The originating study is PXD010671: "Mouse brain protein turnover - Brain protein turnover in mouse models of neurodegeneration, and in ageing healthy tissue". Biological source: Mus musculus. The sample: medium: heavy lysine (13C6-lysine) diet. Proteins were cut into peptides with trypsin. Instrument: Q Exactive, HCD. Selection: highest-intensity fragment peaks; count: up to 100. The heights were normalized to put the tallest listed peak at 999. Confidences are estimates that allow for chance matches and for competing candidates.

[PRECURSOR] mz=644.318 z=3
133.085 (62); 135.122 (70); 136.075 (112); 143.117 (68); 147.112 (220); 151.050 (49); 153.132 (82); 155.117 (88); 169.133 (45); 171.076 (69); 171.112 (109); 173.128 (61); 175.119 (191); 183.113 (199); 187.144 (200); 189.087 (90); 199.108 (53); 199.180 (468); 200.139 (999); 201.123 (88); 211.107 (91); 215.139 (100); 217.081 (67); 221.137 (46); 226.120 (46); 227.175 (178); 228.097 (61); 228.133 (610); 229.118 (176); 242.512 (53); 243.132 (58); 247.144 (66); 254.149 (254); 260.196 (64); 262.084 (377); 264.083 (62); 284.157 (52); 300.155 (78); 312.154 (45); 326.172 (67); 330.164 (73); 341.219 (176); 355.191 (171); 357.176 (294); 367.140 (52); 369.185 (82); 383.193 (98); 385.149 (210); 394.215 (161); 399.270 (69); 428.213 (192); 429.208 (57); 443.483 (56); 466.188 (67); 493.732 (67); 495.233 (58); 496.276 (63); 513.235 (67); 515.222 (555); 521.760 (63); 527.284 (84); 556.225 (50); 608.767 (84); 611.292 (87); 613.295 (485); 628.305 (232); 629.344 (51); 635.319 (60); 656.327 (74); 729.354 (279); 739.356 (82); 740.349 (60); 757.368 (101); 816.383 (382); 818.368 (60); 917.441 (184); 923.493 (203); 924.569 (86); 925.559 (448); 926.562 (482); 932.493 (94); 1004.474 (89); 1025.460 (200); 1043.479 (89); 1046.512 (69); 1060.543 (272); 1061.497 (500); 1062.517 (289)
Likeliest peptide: NLEAVETLGSTSTIC[Carbamidomethyl]SDK[Label:13C(6)]
Confidence: 99%
Molecular formula: C72[13C]6H133N21O33S
Calculated mass: 1929.9297 Da
Explained intensity: 40%
Observed mass: 1929.932 Da
Order taken from the database: N1-L2, S16-D17
Ions assigned: 200.139 a2; 228.133 b2; 515.222 y4; 1061.497 y10; 816.383 y7; 357.176 b3; 729.354 y6; 628.305 y5; 428.213 b4; 917.441 y8; 355.191 y3; 757.368 b7; 211.107 b2-NH3; 1043.479 y10-H2O; 1004.474 y9; 527.284 b5; 739.356 b7-H2O; 153.132 y1; 300.155 internal EAV; 656.327 b6; 330.164 internal VET; 135.122 y1-H2O; 493.732 y9-H2O++; 740.349 b7-NH3; 312.154 internal VET-H2O